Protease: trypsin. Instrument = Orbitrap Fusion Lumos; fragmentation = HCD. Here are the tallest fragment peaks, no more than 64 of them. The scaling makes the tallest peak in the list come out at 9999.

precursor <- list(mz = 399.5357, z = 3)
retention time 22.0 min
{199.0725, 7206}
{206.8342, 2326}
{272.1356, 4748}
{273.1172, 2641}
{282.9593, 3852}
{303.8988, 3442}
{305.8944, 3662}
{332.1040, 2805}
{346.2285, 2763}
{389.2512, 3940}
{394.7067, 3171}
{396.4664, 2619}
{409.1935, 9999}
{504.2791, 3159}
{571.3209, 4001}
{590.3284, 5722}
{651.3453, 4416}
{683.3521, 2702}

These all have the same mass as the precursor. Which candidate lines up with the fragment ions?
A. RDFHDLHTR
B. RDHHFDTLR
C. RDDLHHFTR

Choice B, RDHHFDTLR.

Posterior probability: 0.99
Fragment ions:
- b2+, 272.1356
- y3+, 389.2512
- y6++, 394.7067
- b3+, 409.1935
- y4+, 504.2791
- y5+, 651.3453